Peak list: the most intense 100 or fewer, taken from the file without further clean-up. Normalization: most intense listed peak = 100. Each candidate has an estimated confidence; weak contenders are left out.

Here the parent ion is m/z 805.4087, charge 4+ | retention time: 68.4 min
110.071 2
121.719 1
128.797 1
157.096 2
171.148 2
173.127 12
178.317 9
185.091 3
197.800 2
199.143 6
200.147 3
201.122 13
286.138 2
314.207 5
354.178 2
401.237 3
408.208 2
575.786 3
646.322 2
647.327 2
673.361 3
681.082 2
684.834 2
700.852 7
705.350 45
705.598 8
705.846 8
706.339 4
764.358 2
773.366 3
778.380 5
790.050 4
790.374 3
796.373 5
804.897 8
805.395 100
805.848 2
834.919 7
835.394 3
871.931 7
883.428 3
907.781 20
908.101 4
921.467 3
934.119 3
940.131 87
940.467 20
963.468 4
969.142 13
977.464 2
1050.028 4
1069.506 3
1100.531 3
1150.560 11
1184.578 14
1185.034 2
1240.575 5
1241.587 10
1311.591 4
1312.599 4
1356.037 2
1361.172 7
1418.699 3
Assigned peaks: y7+ at 673.36, y12+ at 1150.56, y12++ at 575.79, y14++ at 700.85, y17++ at 871.93, y18++ at 921.47, y21++ at 1050.03, y22++ at 1100.53, y24++ at 1184.58, y24+++ at 790.05, y25++ at 1241.59, y28++ at 1361.17, y28+++ at 907.78, y29+++ at 940.13, y30+++ at 969.14, b2+ at 201.12, b3+ at 314.21, b4+ at 401.24, a2+ at 173.13, internal-SP-CO at 157.10, internal-SP at 185.09, internal-PAAN at 354.18, immonium H at 110.07, y29+++ iso1 at 940.47
Matches: {"SIISPPAANPATDAAVNLDHLPHAGDGSGSLPR": 0.90}
Modifications: none | Precursor error: -1.8 ppm | Intensity explained: 48% | Backbone bonds with an ion: 13 of 32 | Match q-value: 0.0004 | Protein match: BY PROTMAP: gi|342320239|gb|EGU12181.1| putative Leucine repeat containing protein [Rhodotorula glutinis ATCC 204091] (FGENESH: predicted gene_11.230, A0A0K3CLQ7) | Protein positions: 1040-1072 | Organism: Rhodotorula toruloides | Neutral mass: 3217.606 Da

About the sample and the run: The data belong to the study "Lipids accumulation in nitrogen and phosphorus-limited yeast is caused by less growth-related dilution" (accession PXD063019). Organisms in this study: Yarrowia lipolytica and Rhodotorula toruloides. Recorded for this sample: strain: IFO0880; material: cells; method: label-free data-dependent acquisition, Orbitrap Fusion Lumos. The digest was prepared with trypsin. Spectra were acquired by HCD fragmentation.